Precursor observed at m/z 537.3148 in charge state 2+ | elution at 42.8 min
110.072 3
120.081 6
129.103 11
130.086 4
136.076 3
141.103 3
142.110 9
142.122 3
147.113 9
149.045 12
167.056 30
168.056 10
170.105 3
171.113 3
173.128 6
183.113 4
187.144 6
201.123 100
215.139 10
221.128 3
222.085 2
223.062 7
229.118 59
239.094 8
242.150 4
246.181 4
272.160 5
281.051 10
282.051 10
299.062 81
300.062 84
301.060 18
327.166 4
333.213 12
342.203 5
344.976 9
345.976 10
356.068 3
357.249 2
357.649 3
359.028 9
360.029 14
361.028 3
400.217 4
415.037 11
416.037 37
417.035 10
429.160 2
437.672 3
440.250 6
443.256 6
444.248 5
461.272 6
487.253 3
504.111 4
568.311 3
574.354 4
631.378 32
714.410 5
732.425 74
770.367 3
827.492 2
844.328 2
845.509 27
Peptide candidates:
* DLITGLQSVK	99%
Modified residues: none
Molecular formula: C47H84N12O16
Precursor error: +2.1 ppm
Bonds covered: 8 of 9
Measured neutral mass: 1072.615 Da
Order not fixed by the main ion series: D1-L2
Annotated peaks:
- a2+, 201.12
- y7+, 732.43
- b2+, 229.12
- y6+, 631.38
- y8+, 845.51
- y3+, 333.21
- y1-H2O+, 129.10
- int IT, 215.14
- y1+, 147.11
- int IT-CO, 187.14
- y4+, 461.27
- y4-NH3+, 444.25
- b3+, 342.20
- y7-H2O+, 714.41
- int ITG, 272.16
- int TGLQ, 400.22
- y5+, 574.35
- y2+, 246.18
- int LQ, 242.15
- y1-NH3+, 130.09
- int GL, 171.11
- y8-H2O+, 827.49

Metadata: Digestion enzyme: trypsin. These are HCD spectra acquired on Q Exactive.